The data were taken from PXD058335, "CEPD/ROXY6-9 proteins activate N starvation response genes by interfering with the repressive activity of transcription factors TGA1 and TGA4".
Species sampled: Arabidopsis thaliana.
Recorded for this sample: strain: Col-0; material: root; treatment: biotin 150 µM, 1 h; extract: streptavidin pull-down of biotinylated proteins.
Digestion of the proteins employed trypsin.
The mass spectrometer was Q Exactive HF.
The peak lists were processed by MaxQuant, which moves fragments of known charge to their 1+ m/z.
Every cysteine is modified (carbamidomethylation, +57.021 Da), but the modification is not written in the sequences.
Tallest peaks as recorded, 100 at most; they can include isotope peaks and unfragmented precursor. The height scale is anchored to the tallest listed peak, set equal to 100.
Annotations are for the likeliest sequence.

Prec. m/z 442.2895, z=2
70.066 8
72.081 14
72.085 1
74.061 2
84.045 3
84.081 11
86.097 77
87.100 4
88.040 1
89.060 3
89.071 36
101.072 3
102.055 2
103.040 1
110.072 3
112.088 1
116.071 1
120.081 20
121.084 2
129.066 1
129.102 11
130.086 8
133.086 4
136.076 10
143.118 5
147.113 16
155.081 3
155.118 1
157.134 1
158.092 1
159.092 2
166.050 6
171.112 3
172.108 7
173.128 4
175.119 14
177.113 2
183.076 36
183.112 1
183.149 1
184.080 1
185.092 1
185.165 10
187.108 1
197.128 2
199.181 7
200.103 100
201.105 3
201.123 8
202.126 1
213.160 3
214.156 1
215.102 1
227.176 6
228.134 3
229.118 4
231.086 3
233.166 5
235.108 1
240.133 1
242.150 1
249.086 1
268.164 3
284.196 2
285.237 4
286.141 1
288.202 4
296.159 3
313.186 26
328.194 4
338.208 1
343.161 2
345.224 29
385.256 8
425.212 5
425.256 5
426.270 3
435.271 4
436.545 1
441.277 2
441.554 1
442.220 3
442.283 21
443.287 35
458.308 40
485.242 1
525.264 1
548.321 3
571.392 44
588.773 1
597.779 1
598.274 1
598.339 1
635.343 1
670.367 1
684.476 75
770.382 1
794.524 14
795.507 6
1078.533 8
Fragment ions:
m/z 175.119: y1 +R
m/z 288.202: y2 +I
m/z 345.224: y3 +G
m/z 458.308: y4 +L
m/z 571.392: y5 +L
m/z 684.476: y6 +L
m/z 200.103: b2 +AQ
m/z 313.186: b3 +L
m/z 426.270: b4 +L
m/z 158.092: y1-NH3
m/z 328.194: y3-NH3
m/z 795.507: y7-NH3
m/z 183.076: b2-NH3
m/z 296.159: b3-NH3
m/z 172.108: a2
m/z 143.118: int(LG-CO)
m/z 171.112: int(LG)
m/z 199.181: int(LL-CO)
m/z 214.156: int(QL-CO)
m/z 227.176: int(LL)
m/z 242.150: int(QL)
m/z 284.196: int(LLG)
m/z 84.045: imm Q-NH3
m/z 86.097: imm L/I
m/z 101.072: imm Q
m/z 112.088: imm R-NH3
m/z 87.100: imm L/I iso1
m/z 184.080: b2-NH3 iso1
m/z 201.105: b2 iso1
ID: AQLLLGIR [99%]
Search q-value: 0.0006 | Measured neutral mass: 882.564 Da